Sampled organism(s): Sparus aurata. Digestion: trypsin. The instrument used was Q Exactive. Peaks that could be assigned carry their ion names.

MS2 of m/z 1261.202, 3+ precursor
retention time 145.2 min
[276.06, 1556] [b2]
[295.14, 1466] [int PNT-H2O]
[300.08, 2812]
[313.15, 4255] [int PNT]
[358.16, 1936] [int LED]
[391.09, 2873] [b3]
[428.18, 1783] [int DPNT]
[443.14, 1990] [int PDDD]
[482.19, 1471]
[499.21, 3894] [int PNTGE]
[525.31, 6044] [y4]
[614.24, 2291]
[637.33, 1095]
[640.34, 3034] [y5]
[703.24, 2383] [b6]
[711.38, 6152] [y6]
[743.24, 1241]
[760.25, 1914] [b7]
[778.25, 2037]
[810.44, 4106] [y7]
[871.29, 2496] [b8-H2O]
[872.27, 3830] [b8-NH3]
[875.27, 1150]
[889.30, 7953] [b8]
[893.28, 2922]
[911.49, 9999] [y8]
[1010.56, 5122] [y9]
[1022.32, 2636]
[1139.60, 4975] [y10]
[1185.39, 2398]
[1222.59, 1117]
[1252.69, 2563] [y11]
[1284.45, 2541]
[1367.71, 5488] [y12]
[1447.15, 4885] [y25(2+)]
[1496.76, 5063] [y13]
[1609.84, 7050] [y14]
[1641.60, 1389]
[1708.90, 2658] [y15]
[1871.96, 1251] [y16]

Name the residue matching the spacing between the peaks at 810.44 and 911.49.
Gap: 101.05 | Match: threonine (T) | Residue mass: 101.05

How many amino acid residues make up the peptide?
It contains 33 residues.

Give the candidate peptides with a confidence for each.
DC[Carbamidomethyl]DPNTGEPDDDGYDDEYVLEDLEVTVADHIQK
Reliability: 99%

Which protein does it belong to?
Coatomer subunit gamma (COPG2, A0A671Z1E9), residues 733 to 765.

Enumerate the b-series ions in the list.
b2, b3, b6, b7 and b8.